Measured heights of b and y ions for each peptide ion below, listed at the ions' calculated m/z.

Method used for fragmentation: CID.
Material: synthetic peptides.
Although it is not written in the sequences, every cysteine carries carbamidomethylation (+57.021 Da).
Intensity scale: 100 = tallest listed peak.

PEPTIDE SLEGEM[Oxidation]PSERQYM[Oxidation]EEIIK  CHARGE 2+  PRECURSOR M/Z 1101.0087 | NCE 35
1941.820, 1 [b(16)]
1423.616, 1 [b(12)]
1069.523, 100 [y(8)]
1027.956, 1 [b(17)++]
971.414, 2 [b(16)++]
936.429, 3 [y(15)++]
914.872, 2 [b(15)++]
843.397, 2 [y(13)++]

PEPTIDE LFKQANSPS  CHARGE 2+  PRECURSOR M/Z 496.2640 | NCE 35
878.437, 8 [y(8)]
789.425, 56 [b(7)]
731.368, 100 [y(7)]
702.393, 50 [b(6)]
603.273, 40 [y(6)]
588.350, 25 [b(5)]
517.313, 8 [b(4)]
475.215, 46 [y(5)]
443.743, 21 [b(8)++]
439.722, 21 [y(8)++]
404.178, 10 [y(4)]
395.216, 6 [b(7)++]
389.255, 6 [b(3)]
366.188, 4 [y(7)++]
290.135, 29 [y(3)]
261.160, 25 [b(2)]
203.103, 48 [y(2)]

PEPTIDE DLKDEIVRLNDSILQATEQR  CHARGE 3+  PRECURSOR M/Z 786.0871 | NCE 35
1624.891, 3 [b(14)]
1511.806, 7 [b(13)]
1398.722, 2 [b(12)]
1311.690, 3 [b(11)]
1196.663, 4 [b(10)]
1160.591, 6 [y(10)]
1091.571, 17 [b(19)++]
1082.620, 4 [b(9)]
1064.572, 31 [y(18)++]
1045.564, 25 [y(9)]
1027.542, 36 [b(18)++]
1000.524, 2 [y(17)++]
969.536, 4 [b(8)]
963.021, 69 [b(17)++]
958.532, 15 [y(8)]
943.010, 44 [y(16)++]
912.497, 89 [b(16)++]
878.489, 25 [y(15)++]
876.978, 100 [b(15)++]
845.448, 69 [y(7)]
821.947, 25 [y(14)++]
813.435, 74 [b(7)]
812.949, 55 [b(14)++]
772.413, 8 [y(13)++]
756.407, 74 [b(13)++]
732.363, 89 [y(6)]
714.367, 17 [b(6)]
699.865, 30 [b(12)++]
694.362, 7 [y(12)++]
656.349, 29 [b(11)++]
637.820, 8 [y(11)++]
604.305, 81 [y(5)]
601.283, 4 [b(5)]
598.835, 12 [b(10)++]
580.799, 2 [y(10)++]
541.814, 12 [b(9)++]
533.268, 65 [y(4)]
523.285, 1 [y(9)++]
485.272, 3 [b(8)++]
479.769, 1 [y(8)++]
472.240, 8 [b(4)]
432.220, 26 [y(3)]
423.227, 6 [y(7)++]
366.685, 5 [y(6)++]
357.213, 8 [b(3)]
303.178, 18 [y(2)]
267.138, 2 [y(4)++]
229.118, 1 [b(2)]

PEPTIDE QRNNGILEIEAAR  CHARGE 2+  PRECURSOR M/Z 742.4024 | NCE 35
1309.686, 21 [b(12)]
1238.649, 5 [b(11)]
1199.638, 26 [y(11)]
1167.612, 37 [b(10)]
1085.595, 11 [y(10)]
1038.569, 11 [b(9)]
971.552, 26 [y(9)]
925.485, 58 [b(8)]
914.531, 16 [y(8)]
801.446, 37 [y(7)]
796.442, 11 [b(7)]
688.362, 32 [y(6)]
683.358, 32 [b(6)]
678.373, 100 [y(12)++]
655.347, 21 [b(12)++]
619.828, 16 [b(11)++]
600.323, 11 [y(11)++]
584.309, 11 [b(10)++]
570.274, 11 [b(5)]
559.320, 84 [y(5)]
543.301, 63 [y(10)++]
519.788, 11 [b(9)++]
513.253, 16 [b(4)]
486.280, 11 [y(9)++]
463.246, 11 [b(8)++]
457.769, 11 [y(8)++]
446.236, 16 [y(4)]
401.227, 11 [y(7)++]
399.210, 5 [b(3)]
398.725, 11 [b(7)++]
317.193, 47 [y(3)]
285.167, 11 [b(2)]

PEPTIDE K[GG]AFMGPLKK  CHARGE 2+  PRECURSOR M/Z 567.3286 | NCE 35
987.544, 43 [b(8)]
891.512, 16 [y(8)]
859.449, 40 [b(7)]
820.475, 100 [y(7)]
746.365, 3 [b(6)]
673.407, 42 [y(6)]
649.313, 15 [b(5)]
592.291, 25 [b(4)]
542.366, 52 [y(5)]
494.276, 2 [b(8)++]
485.345, 15 [y(4)]
461.251, 37 [b(3)]
446.260, 2 [y(8)++]
430.228, 1 [b(7)++]
410.741, 2 [y(7)++]
388.292, 3 [y(3)]
373.686, 1 [b(6)++]
314.182, 27 [b(2)]
296.649, 3 [b(4)++]
275.208, 9 [y(2)]
271.687, 12 [y(5)++]

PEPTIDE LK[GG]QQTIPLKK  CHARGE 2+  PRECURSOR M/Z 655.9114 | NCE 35
1164.710, 8 [b(9)]
1036.615, 8 [b(8)]
955.594, 33 [y(8)]
923.531, 1 [b(7)]
827.535, 19 [y(7)]
826.478, 59 [b(6)]
713.394, 7 [b(5)]
699.476, 9 [y(6)]
612.346, 17 [b(4)]
599.369, 100 [y(9)++]
598.429, 31 [y(5)]
582.859, 4 [b(9)++]
518.811, 2 [b(8)++]
485.345, 97 [y(4)]
484.288, 9 [b(3)]
462.269, 1 [b(7)++]
414.271, 2 [y(7)++]
388.292, 2 [y(3)]
357.201, 6 [b(5)++]
356.229, 10 [b(2)]
275.208, 5 [y(2)]

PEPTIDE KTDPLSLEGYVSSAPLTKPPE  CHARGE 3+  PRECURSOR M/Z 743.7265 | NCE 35
1448.727, 5 [b(14)]
1377.690, 1 [b(13)]
1290.658, 1 [b(12)]
1288.678, 1 [y(12)]
1203.626, 2 [b(11)]
1125.615, 2 [y(11)]
1104.557, 2 [b(10)]
1051.039, 17 [y(20)++]
1041.560, 26 [b(20)++]
1026.547, 4 [y(10)]
1000.515, 5 [y(19)++]
993.033, 10 [b(19)++]
944.507, 54 [b(18)++]
943.001, 10 [y(18)++]
941.494, 6 [b(9)]
939.515, 5 [y(9)]
894.475, 1 [y(17)++]
884.472, 5 [b(8)]
880.459, 12 [b(17)++]
852.483, 8 [y(8)]
829.935, 8 [b(16)++]
794.417, 1 [y(15)++]
781.445, 72 [y(7)]
773.393, 2 [b(15)++]
755.430, 3 [b(7)]
724.867, 100 [b(14)++]
689.348, 6 [b(13)++]
684.393, 7 [y(6)]
673.354, 4 [y(13)++]
645.832, 5 [b(12)++]
644.843, 6 [y(12)++]
642.346, 4 [b(6)]
602.316, 7 [b(11)++]
571.309, 9 [y(5)]
563.311, 4 [y(11)++]
555.314, 3 [b(5)]
552.782, 2 [b(10)++]
513.777, 3 [y(10)++]
471.251, 3 [b(9)++]
470.261, 13 [y(4)]
426.745, 3 [y(8)++]
391.226, 15 [y(7)++]
345.177, 1 [b(3)]
342.166, 13 [y(3)]
245.113, 7 [y(2)]
230.150, 1 [b(2)]

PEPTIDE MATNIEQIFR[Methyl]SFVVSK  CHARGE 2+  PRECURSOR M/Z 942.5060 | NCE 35
1737.899, 23 [b(15)]
1681.927, 3 [y(14)]
1650.867, 77 [b(14)]
1580.880, 14 [y(13)]
1551.799, 100 [b(13)]
1466.837, 6 [y(12)]
1452.730, 57 [b(12)]
1353.753, 58 [y(11)]
1305.662, 17 [b(11)]
1224.710, 39 [y(10)]
1218.630, 37 [b(10)]
1096.651, 31 [y(9)]
1048.513, 4 [b(9)]
983.567, 51 [y(8)]
901.445, 35 [b(8)]
876.986, 41 [y(15)++]
869.453, 11 [b(15)++]
841.467, 77 [y(14)++]
836.499, 46 [y(7)]
825.937, 16 [b(14)++]
790.943, 30 [y(13)++]
788.361, 12 [b(7)]
776.403, 39 [b(13)++]
733.922, 25 [y(12)++]
726.869, 31 [b(12)++]
677.380, 10 [y(11)++]
666.382, 43 [y(6)]
660.302, 18 [b(6)]
653.335, 47 [b(11)++]
609.819, 21 [b(10)++]
579.350, 26 [y(5)]
548.829, 4 [y(9)++]
531.260, 30 [b(5)]
432.282, 20 [y(4)]
418.175, 7 [b(4)]
333.213, 40 [y(3)]
304.133, 5 [b(3)]

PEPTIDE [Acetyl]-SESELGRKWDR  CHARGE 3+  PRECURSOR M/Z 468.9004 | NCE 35
929.469, 2 [b(8)]
801.374, 2 [b(7)]
638.326, 100 [y(10)++]
615.791, 16 [b(10)++]
604.320, 6 [y(4)]
588.251, 2 [b(5)]
573.804, 96 [y(9)++]
558.278, 1 [b(9)++]
530.288, 40 [y(8)++]
476.225, 16 [y(3)]
475.167, 4 [b(4)]
465.767, 2 [y(7)++]
401.190, 6 [b(7)++]
380.714, 4 [y(5)++]
346.124, 5 [b(3)]
302.664, 2 [y(4)++]
290.146, 4 [y(2)]
259.092, 5 [b(2)]
238.616, 2 [y(3)++]
175.119, 24 [y(1)]

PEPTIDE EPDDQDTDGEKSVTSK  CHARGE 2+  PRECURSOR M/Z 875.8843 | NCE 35
1604.656, 3 [b(15)]
1517.624, 3 [b(14)]
1409.639, 3 [y(13)]
1317.508, 1 [b(12)]
1294.612, 8 [y(12)]
1166.554, 13 [y(11)]
1102.381, 1 [b(10)]
1051.527, 36 [y(10)]
973.338, 3 [b(9)]
950.479, 5 [y(9)]
916.317, 9 [b(8)]
835.452, 43 [y(8)]
811.363, 100 [y(15)++]
802.832, 7 [b(15)++]
801.290, 4 [b(7)]
778.430, 7 [y(7)]
762.837, 20 [y(14)++]
705.323, 32 [y(13)++]
700.242, 8 [b(6)]
649.388, 13 [y(6)]
647.810, 28 [y(12)++]
585.215, 4 [b(5)]
583.780, 3 [y(11)++]
521.293, 7 [y(5)]
434.261, 3 [y(4)]
418.230, 4 [y(8)++]
342.130, 1 [b(3)]
335.193, 7 [y(3)]